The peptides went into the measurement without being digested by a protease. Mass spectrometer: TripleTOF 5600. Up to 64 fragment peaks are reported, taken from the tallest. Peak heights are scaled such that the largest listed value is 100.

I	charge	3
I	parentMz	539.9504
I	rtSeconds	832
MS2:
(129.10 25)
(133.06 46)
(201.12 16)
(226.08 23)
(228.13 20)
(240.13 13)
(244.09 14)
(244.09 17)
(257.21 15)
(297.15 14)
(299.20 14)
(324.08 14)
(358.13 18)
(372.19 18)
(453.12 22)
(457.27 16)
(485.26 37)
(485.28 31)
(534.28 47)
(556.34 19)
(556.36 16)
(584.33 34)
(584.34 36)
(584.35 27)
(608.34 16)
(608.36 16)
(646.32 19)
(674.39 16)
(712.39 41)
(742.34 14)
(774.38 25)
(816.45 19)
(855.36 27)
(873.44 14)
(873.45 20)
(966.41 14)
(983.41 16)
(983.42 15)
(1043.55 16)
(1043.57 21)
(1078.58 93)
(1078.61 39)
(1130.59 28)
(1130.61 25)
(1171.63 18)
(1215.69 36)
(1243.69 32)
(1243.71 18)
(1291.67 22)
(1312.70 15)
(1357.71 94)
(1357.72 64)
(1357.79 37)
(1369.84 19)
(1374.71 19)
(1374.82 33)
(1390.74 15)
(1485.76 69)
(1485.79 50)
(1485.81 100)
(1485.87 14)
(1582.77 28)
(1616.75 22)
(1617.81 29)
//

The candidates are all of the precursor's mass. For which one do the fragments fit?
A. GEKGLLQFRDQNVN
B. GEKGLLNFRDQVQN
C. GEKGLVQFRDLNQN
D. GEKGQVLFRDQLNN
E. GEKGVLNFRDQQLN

Selected: C, GEKGLVQFRDLNQN.

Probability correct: 99%
Peak annotations:
  1357.72 b12
  1485.79 b13
  534.28 parent-NH3+++
  133.06 y1
  712.39 b7
  1215.69 a11
  584.34 b6
  1243.69 b11
  485.28 b5
  1130.59 b10
  372.19 b4
  358.13 y3-NH3
  244.09 y2-NH3
  297.15 b3-H2O
  742.34 y6-NH3